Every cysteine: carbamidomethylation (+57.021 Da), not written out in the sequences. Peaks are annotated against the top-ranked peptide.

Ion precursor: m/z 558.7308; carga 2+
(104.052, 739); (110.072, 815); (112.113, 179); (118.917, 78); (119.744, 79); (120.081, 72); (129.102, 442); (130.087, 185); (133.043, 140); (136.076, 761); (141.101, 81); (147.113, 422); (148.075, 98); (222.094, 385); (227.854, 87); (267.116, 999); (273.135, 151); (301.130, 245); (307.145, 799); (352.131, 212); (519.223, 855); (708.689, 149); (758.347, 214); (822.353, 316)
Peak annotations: 147.113 = y1 +K; 307.145 = y2 +C; 519.223 = y4 +PD; 822.353 = y7 +GVM(+15.99); 352.131 = b3 +MYG; 129.102 = y1-H2O; 130.087 = y1-NH3; 758.347 = y7-CH4SO; 267.116 = a2; 104.052 = imm. M; 133.043 = imm. C(cam); 136.076 = imm. Y
Peptide candidates:
1) MYGVM(+15.99)PDCK (99%)
Elemental formula: C46H73N11O15S3 | Calculated mass: 1115.4450 Da | Mass error: +1.9 ppm | Share of listed intensity explained: 72% | Source protein: Neutrophil-activating protein A (TPE_0924, S5ZTE7) | Measured neutral mass: 1115.447 Da | Order not fixed by the main ion series: M1-Y2, V4-M5, P6-D7

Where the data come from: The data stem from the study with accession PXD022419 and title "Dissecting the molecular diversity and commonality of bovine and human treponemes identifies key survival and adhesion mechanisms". Conditions of this sample: organism: Treponema pedis; material: cell pellet. Peptides were produced with trypsin as the protease. The mass spectrometer was Q Exactive.